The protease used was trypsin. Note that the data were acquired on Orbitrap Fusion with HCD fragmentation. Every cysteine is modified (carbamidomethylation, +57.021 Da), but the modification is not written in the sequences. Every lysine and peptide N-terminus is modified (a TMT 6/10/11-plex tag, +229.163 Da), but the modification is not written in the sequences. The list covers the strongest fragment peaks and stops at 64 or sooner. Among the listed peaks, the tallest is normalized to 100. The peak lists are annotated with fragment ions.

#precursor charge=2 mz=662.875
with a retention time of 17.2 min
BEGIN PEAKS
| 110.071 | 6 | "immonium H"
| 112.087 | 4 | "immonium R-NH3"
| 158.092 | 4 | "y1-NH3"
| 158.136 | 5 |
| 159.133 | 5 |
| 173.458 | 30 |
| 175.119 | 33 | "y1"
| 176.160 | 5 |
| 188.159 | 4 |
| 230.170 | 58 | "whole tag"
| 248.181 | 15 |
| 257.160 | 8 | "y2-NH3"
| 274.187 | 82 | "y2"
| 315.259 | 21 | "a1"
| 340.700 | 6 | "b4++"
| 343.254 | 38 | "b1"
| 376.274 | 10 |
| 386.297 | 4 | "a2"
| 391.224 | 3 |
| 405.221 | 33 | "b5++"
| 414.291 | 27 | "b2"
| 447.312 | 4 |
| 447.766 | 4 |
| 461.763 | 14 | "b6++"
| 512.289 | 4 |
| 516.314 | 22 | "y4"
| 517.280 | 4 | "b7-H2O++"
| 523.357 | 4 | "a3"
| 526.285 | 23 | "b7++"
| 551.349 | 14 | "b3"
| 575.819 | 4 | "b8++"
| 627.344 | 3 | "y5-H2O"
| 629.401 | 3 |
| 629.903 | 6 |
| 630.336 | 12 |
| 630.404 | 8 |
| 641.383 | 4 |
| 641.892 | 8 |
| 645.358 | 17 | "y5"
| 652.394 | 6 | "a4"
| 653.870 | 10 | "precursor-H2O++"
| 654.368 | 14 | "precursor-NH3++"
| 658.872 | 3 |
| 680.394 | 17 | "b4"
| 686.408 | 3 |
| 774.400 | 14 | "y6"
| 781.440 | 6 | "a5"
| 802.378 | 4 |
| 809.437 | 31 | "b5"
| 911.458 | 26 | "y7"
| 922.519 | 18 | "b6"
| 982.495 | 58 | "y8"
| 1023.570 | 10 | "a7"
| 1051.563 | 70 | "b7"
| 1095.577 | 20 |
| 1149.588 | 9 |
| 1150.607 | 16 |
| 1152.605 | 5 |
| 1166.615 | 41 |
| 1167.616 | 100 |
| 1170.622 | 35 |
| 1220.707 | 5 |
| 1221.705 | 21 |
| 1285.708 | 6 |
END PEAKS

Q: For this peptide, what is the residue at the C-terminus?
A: It is arginine (R).

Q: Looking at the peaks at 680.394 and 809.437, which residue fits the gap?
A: The separation is 129.043, consistent with glutamate (E) at residue mass 129.043.

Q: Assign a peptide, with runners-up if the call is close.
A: LAHEELEVR
Confidence in the match: 99%